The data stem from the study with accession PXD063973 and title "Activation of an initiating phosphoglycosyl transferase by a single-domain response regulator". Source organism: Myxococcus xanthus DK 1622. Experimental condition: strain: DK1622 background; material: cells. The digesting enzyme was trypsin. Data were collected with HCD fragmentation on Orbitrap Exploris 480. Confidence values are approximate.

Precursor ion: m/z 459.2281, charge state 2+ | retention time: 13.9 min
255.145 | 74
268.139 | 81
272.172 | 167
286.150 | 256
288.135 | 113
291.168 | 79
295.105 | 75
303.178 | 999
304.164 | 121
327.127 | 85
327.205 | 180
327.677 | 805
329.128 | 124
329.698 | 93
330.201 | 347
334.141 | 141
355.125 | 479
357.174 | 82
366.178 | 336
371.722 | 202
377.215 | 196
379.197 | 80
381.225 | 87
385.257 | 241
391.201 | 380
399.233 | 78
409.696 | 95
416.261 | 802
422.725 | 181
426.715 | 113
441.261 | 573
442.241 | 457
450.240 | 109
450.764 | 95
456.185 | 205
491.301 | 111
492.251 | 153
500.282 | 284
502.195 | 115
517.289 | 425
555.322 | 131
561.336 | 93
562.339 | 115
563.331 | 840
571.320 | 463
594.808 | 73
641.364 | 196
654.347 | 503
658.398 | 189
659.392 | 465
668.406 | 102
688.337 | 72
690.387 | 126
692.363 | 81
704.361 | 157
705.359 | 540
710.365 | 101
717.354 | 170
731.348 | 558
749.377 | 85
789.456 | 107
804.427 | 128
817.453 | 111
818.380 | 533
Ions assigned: 272.17: y2 | 385.26: y3 | 500.28: y4 | 571.32: y5 | 731.35: y6 | 366.18: y6²⁺ | 818.38: y7 | 409.70: y7²⁺ | 255.15: y2-NH3 | 357.17: y6-H2O²⁺ | 329.13: b3-H2O
Sequences that fit:
1) VSC(cam)ADLPR - confident, 99%
Precursor error: -2.2 ppm
Bond coverage: 6 of 7
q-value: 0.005
From protein: Immunity MXAN-0049 protein domain-containing protein (MXAN_2099, Q1DAJ6)
Residues: 79-86
Precursor neutral mass: 916.442 Da
Stretches of unproven order: P7-R8